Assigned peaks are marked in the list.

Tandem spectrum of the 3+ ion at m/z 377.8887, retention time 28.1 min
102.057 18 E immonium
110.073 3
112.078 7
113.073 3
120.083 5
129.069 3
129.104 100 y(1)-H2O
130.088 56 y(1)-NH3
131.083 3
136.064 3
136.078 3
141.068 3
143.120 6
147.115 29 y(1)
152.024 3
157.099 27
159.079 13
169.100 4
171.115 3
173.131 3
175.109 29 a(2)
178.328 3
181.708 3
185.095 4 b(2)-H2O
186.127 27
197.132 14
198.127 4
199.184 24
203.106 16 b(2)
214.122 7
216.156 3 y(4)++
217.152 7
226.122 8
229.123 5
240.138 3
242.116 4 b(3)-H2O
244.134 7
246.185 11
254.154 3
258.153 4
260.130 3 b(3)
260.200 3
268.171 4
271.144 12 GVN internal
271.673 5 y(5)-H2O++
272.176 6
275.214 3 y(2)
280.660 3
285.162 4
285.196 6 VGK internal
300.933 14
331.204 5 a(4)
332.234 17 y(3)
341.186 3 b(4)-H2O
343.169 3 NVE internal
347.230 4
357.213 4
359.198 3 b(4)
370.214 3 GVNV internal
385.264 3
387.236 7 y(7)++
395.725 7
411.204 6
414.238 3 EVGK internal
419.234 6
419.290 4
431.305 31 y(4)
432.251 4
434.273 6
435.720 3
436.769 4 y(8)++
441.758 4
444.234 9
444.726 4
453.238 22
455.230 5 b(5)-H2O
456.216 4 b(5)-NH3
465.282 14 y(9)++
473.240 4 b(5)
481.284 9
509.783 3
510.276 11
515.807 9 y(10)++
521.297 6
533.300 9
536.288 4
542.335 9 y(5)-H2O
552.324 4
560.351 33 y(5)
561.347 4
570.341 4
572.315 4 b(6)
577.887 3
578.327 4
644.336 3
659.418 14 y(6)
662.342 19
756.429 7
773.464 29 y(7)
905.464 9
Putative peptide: TTGVNVEVGKK
Est. probability: 99%
Mods: none
Chemical formula: C48H86N14O17
Calculated monoisotopic mass: 1130.6295 Da
Precursor error: +13.0 ppm
Bonds covered: 10 of 10
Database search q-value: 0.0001
Observed mass: 1130.644 Da
Order not shown by the fragments: none

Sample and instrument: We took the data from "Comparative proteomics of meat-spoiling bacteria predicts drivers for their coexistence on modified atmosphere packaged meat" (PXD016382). Sample details: material: bacterial cells; medium: meat simulation medium; time: exponential growth phase. Proteolytic enzyme: trypsin. Acquisition: HCD on Q Exactive HF-X.